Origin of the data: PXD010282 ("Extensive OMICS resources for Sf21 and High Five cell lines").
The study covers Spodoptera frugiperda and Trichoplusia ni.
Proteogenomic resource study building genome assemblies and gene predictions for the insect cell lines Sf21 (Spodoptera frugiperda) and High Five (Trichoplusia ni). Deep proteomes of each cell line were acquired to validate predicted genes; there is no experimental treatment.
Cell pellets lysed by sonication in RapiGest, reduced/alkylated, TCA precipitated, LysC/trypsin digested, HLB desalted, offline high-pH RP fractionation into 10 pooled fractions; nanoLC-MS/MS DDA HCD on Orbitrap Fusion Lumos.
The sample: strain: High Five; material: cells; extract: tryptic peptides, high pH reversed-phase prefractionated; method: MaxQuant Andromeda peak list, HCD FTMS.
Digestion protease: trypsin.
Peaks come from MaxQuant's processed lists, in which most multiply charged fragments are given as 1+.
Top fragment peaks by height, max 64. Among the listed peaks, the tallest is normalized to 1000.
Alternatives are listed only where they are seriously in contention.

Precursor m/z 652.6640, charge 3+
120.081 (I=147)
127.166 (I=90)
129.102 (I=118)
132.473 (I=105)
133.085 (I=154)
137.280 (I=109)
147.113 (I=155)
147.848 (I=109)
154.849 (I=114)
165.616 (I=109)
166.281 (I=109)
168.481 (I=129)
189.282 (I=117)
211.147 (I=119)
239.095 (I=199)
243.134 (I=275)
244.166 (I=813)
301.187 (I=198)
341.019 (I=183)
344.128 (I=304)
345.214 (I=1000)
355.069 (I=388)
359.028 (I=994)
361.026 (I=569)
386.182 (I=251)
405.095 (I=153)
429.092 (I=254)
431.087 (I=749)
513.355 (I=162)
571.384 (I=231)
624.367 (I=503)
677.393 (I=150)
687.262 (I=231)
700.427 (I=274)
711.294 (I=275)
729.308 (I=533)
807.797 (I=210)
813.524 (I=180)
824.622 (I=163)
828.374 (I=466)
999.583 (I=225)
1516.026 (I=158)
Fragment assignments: 147.11 y1 +K | 244.17 y2 +P | 345.21 y3 +T | 571.38 y5 +LL | 700.43 y6 +E | 813.52 y7 +L | 999.58 y9 +DA | 386.18 b3 +QWA | 729.31 b6 +PMD | 828.37 b7 +V | 129.10 y1-H2O | 711.29 b6-H2O | 344.13 internal PMD
Candidate peptides:
1) QWAPMDVEDALELLTPK (secure, 99%)
Modified residues: none
Calculated mass: 1954.9710 Da
Share of listed intensity explained: 41%
Backbone bonds with an ion: 10 of 16
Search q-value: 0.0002
Observed mass: 1954.970 Da